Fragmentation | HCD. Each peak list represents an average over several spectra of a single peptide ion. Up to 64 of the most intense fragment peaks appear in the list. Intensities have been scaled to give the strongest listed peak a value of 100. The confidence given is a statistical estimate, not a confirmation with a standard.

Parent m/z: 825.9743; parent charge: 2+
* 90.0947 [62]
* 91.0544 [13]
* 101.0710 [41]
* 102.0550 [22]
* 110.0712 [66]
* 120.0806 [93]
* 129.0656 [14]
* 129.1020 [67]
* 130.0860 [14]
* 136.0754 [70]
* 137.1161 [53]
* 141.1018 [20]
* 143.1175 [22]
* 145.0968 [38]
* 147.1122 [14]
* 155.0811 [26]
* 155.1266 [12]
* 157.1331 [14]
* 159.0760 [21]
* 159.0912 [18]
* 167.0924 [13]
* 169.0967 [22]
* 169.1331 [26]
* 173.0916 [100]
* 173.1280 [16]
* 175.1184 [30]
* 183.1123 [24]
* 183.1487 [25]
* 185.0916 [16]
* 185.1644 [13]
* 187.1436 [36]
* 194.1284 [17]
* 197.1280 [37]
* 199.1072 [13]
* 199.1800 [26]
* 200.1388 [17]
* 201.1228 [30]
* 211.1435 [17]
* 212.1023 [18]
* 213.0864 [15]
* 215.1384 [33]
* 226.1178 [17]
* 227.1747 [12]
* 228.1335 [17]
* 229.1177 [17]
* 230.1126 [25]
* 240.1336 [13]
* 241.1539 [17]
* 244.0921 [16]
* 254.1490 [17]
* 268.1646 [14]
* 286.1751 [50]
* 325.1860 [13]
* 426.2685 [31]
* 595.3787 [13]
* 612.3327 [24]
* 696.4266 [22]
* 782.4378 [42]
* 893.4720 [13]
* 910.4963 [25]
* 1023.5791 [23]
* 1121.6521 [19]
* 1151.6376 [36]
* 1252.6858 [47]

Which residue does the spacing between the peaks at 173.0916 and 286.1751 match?
The distance between the peaks is 113.0835, which fits the residue mass of leucine or isoleucine (L/I), 113.0841.

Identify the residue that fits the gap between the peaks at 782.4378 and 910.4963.
The match is glutamine (Q): gap 128.0585, residue mass 128.0586.

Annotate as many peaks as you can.
173.0916 (b2), 286.1751 (b3), 1252.6858 (y13), 782.4378 (y8), 101.0710 (immonium Q), 145.0968 (a2), 1151.6376 (y12), 426.2685 (y4), 155.0811 (b2-H2O), 910.4963 (y9), 230.1126 (int. TGA), 612.3327 (y6), 1023.5791 (y10), 102.0550 (immonium E), 212.1023 (int. TGA-H2O), 228.1335 (int. GIG), 244.0921 (int. GEG), 268.1646 (b3-H2O), 893.4720 (y9-NH3)

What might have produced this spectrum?
TALITGALQGIGEGIAR(+10.01)
Assignment confidence: firm